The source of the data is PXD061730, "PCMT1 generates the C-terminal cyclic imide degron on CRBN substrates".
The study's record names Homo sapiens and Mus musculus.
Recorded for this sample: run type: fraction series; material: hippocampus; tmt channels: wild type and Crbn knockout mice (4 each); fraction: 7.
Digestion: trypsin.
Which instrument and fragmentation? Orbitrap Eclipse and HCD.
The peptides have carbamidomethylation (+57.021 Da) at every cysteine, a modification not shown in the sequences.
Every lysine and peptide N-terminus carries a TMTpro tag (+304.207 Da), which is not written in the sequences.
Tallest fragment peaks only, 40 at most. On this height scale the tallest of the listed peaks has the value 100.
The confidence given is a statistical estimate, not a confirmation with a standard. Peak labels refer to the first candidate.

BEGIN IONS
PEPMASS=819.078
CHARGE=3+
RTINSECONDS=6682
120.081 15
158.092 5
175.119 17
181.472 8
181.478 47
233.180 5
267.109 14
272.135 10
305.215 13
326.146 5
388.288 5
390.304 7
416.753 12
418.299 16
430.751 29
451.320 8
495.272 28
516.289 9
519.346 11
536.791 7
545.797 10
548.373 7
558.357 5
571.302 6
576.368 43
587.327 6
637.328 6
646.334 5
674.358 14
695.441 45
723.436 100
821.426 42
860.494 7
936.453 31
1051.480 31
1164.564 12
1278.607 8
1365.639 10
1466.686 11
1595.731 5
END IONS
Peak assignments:
  175.119 y1
  516.289 y5
  587.327 y6
  674.358 y7
  821.426 y8
  936.453 y9
  1051.480 y10
  1164.564 y11
  1278.607 y12
  1365.639 y13
  1466.686 y14
  1595.731 y15
  418.299 b1
  519.346 b2
  576.368 b3
  723.436 b4
  860.494 b5
  430.751 b5++
  495.272 b6++
  545.797 b7++
  646.334 b9++
  158.092 y1-NH3
  272.135 y2-NH3
  558.357 b3-H2O
  536.791 b7-H2O++
  637.328 b9-H2O++
  390.304 a1
  548.373 a3
  695.441 a4
  267.109 internal-HE
  120.081 immonium F
  305.215 cleaved tag
Peptide: LTGFHETSNIN[+0.9840]DFSAGVANR
Assignment confidence: firm
Alternatives: none
Modifications: deamidation on N11
Monoisotopic mass: 2454.2100 Da
Bond coverage: 16 of 19
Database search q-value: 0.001